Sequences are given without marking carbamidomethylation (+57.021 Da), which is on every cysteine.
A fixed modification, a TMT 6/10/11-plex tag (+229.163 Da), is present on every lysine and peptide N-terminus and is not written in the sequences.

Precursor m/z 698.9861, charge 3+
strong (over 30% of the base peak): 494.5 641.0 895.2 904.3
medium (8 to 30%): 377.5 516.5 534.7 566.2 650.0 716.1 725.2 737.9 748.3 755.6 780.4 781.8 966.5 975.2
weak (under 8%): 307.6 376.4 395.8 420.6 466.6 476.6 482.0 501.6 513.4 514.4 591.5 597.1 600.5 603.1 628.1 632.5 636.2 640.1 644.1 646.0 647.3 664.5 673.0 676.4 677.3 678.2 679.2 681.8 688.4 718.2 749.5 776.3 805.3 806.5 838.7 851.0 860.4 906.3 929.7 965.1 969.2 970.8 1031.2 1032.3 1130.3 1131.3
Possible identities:
#1 GEMSNPGEVCSALNLCQ, 0.90
Modifications: only the fixed ones
Formula: C81[13C]4H140N23[15N]O31S3
Calculated monoisotopic mass: 2093.9383 Da
Error: -0.9 ppm
Intensity explained: 26%
Organism: Mus musculus
Measured neutral mass: 2093.936 Da
Cleavage: one end was not made by the enzyme
Peak annotations: [(647.3, "y5"), (718.2, "y6"), (805.3, "y7"), (748.3, "b5"), (516.5, "b8^2"), (566.2, "b9^2"), (725.2, "b12^2"), (781.8, "b13^2"), (895.2, "b15^2"), (975.2, "b16^2"), (716.1, "b12-H2O^2")]

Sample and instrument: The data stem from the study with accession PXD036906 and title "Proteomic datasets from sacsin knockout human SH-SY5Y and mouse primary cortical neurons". This sample is of Mus musculus origin. Peptides were produced with trypsin as the protease. The spectra were recorded with CID fragmentation. Fragment tolerance: 0.5 m/z.